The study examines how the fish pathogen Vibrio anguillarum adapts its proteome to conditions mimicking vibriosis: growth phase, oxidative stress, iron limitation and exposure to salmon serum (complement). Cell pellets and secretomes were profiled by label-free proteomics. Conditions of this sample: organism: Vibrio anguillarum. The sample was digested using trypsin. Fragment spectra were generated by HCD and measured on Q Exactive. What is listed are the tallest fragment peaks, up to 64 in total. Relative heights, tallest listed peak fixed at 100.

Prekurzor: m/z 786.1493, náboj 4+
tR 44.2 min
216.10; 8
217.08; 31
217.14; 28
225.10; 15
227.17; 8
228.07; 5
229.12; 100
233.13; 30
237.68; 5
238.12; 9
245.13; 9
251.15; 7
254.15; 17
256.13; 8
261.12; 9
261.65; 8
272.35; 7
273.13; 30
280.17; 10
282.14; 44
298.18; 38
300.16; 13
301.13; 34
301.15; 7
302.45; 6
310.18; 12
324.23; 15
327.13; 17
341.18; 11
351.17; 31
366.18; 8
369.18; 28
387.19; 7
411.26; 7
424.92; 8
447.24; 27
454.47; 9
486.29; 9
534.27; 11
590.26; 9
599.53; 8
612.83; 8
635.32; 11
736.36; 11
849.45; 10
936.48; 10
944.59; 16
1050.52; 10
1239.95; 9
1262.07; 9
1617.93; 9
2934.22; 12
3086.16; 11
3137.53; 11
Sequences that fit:
1. EVASPLLSEVDLHYPDNLVNSLTTSHYK 90%
Elemental formula: C140H217N35O47
Calculated monoisotopic mass: 3140.5666 Da
Intensity explained: 49%
Bond coverage: 11 of 27
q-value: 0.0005
Neutral mass: 3140.568 Da
Order not fixed by the main ion series: E1-V2, P5-V19, Y27-K28
Peak labels: b_2 at 229.12 | internal ASP-H2O at 238.12 | internal ASP at 256.13 | internal SPL-H2O at 280.17 | b_3-H2O at 282.14 | internal SPL at 298.18 | b_3 at 300.16 | internal VNS at 301.15 | y_2 at 310.18 | internal PLL at 324.23 | internal PDN at 327.13 | internal DLH at 366.18 | b_4-H2O at 369.18 | b_4 at 387.19 | internal SPLL at 411.26 | y_3 at 447.24 | y_4 at 534.27 | y_5 at 635.32 | y_6 at 736.36 | y_7 at 849.45 | y_8 at 936.48 | y_9 at 1050.52